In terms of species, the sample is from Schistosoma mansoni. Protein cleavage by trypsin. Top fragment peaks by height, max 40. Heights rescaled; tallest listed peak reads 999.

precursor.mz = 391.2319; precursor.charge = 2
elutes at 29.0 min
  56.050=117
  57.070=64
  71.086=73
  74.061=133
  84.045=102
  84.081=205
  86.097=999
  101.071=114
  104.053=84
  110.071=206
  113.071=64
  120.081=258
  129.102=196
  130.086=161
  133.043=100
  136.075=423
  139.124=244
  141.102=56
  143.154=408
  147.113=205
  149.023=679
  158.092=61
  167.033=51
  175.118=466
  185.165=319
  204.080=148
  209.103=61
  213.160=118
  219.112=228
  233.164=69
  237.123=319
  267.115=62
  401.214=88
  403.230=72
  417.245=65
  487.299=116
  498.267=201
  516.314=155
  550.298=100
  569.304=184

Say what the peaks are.
175.118: y(1)
401.214: y(3)
498.267: y(4)
569.304: y(5)
213.160: b(2)
158.092: y(1)-NH3
185.165: a(2)
84.045: immonium E-H2O
86.097: immonium L/I

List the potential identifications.
IVAPPER - 0.95